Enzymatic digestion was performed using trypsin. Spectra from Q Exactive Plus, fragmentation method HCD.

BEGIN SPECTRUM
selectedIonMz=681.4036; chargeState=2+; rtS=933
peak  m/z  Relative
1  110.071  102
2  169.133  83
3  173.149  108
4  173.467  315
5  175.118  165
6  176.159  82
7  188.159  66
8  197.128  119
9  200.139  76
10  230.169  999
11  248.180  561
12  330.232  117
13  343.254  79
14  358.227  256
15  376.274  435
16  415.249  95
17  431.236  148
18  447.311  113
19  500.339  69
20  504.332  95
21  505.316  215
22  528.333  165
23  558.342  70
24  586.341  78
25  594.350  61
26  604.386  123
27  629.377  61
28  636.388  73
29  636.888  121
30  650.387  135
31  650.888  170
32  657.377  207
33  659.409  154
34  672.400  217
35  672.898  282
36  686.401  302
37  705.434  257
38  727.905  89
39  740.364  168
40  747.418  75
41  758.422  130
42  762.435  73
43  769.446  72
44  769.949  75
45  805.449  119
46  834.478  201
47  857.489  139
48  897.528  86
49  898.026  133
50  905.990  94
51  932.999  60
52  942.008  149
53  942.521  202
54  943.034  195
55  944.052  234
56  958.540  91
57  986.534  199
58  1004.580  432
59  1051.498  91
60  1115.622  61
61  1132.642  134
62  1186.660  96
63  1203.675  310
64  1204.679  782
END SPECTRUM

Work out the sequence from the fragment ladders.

The precursor at m/z 681.4036 with charge 2+ has a neutral mass of 1360.793 Da.

Beginning at water plus a proton (19.018), read the y ions from the C-terminus:
y1 376.274: +357.256 = K(+229.16)
y2 505.316: +129.042 = E
y3 604.386: +99.070 = V
y4 705.434: +101.048 = T
y5 834.478: +129.044 = E
y7 1004.580: +170.102 = a mass that would fit A + V, or G + L/I
Between the last y ion and the whole peptide (MH+): 357.22 = Q with the terminal +229.16

b series, N-terminal residue first, counted from a proton (1.007):
b1 358.227: +357.220 = Q with the terminal +229.16
b2 415.249: +57.022 = G
b3 528.333: +113.084 = L/I
b4 657.377: +129.044 = E
b5 758.422: +101.045 = T
b6 857.489: +99.067 = V
b7 986.534: +129.045 = E
Between the last b ion and the whole peptide (MH+ - H2O): 357.26 = K(+229.16)

The assignment is [+229.1629]-QGLETVEK[+229.1629], and calculation gives its mass as 1360.797 Da. Caveat: nothing in these steps tells L from I.

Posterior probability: 0.99
Fragment annotation: y1 +K[+229.1629] 376.274; y2 +E 505.316; y3 +V 604.386; y4 +T 705.434; y5 +E 834.478; y7 +GL 1004.580; b1 +[+229.1629]-Q 358.227; b2 +G 415.249; b3 +L 528.333; b4 +E 657.377; b5 +T 758.422; b6 +V 857.489; b7 +E 986.534; a1 330.232; a3 500.339; a4 629.377; a7 958.540; precursor-H2O²⁺ 672.400; cleaved tag 230.169; precursor-H2O²⁺ iso1 672.898